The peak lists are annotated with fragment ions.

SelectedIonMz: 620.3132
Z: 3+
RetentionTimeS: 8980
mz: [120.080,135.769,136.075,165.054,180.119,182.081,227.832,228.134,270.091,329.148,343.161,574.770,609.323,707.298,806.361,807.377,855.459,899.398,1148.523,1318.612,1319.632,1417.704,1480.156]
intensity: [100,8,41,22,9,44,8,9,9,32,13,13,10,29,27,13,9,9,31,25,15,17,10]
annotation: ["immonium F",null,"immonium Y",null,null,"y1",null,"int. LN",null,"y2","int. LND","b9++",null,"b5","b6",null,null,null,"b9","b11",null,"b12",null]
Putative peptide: EREEYVLNDIGVIFY, 99%
Modifications: none | Formula: C86H127N19O27 | Theoretical neutral mass: 1857.9149 Da | Intensity explained: 76% | Bonds covered: 7 of 14 | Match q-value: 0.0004 | Taxon: Homo sapiens | Order taken from the database: E1-Y5, L7-D9, I10-G11

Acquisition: Derived from Homo sapiens. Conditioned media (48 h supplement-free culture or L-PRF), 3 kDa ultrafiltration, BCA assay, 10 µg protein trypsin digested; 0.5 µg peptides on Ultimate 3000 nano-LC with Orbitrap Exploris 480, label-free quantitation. Recorded for this sample: material: L-PRF conditioned medium; extract: conditioned medium, 3 kDa ultrafiltration. Enzyme used for proteolysis: trypsin. The spectra were recorded with HCD fragmentation.